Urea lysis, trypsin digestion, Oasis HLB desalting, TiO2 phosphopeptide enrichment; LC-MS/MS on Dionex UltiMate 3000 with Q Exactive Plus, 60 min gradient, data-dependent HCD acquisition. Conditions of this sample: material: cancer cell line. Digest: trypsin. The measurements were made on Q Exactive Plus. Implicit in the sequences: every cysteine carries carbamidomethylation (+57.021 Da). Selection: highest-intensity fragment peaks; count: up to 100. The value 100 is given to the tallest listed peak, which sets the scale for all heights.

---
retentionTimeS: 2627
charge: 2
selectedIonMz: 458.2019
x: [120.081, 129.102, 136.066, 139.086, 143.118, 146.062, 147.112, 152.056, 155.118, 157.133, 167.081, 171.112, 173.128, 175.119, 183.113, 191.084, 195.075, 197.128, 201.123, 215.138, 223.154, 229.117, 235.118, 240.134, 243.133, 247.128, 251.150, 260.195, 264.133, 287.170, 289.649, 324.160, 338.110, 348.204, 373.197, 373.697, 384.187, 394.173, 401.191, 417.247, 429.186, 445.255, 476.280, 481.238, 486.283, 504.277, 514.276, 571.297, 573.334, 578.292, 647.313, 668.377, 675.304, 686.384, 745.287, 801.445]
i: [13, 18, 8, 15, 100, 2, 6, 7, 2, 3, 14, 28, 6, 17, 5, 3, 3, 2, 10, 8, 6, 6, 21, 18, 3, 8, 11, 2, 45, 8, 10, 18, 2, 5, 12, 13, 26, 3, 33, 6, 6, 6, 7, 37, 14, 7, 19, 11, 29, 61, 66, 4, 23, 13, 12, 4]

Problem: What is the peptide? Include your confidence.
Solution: AVS[Phospho]PPHLD (confidence 99%)

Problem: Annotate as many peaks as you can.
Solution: 143.118 [a2], 171.112 [b2], 223.154 [internal-HL-CO], 229.117 [y2-H2O], 235.118 [internal-PH], 240.134 [b3-H3PO4], 247.128 [y2], 251.150 [internal-HL], 289.649 [y5^2], 324.160 [y6-H3PO4^2], 338.110 [b3], 348.204 [internal-PHL], 373.697 [y7-H3PO4^2], 384.187 [y3], 445.255 [internal-PPHL], 481.238 [y4], 571.297 [b6-H3PO4], 578.292 [y5], 647.313 [y6-H3PO4], 745.287 [y6]

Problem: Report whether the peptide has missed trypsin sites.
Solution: Count: 0.